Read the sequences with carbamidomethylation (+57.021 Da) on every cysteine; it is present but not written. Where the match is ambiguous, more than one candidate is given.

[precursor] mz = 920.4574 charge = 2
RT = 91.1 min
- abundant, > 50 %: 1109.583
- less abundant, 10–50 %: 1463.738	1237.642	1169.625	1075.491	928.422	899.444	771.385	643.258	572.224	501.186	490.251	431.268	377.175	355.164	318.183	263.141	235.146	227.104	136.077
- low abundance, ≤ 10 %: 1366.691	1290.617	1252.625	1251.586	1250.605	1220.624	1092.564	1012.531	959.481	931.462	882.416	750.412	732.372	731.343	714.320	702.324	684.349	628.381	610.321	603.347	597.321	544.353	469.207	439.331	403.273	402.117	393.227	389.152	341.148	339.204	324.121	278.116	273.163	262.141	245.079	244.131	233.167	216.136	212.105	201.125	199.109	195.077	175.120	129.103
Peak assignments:
175.12  y1 +R
393.23  y3 +AF
597.32  y5 +GF
684.35  y6 +S
771.39  y7 +S
899.44  y8 +Q
1012.53  y9 +L
1109.58  y10 +P
1237.64  y11 +Q
1366.69  y12 +E
1463.74  y13 +P
732.37  y13²⁺
263.14  b2 +VY
731.34  b6
882.42  y8-NH3
1092.56  y10-NH3
1220.62  y11-NH3
610.32  y11-H2O²⁺
714.32  b6-NH3
235.15  a2
199.11  internal-PE-CO
212.11  internal-NP
227.10  internal-PE
278.12  internal-YN
339.20  internal-QPL
341.15  internal-NPE
355.16  internal-PEQ
469.21  internal-NPEQ
136.08  Y immonium
Sequences that fit:
* VYNPEQPLQSSGFAFR - 0.99
Chemical formula: C84H122N22O25 | Mass error: +2.8 ppm | Bond coverage: 12 of 15 | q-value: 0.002 | Peptide ends: one end was not made by the enzyme

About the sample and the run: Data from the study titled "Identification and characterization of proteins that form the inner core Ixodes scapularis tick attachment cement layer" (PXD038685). The study's record names Ixodes scapularis and Oryctolagus cuniculus. The sample: extract: urea protein extract, trypsin digest. For digestion, trypsin was used. Analysis was carried out on Q Exactive HF.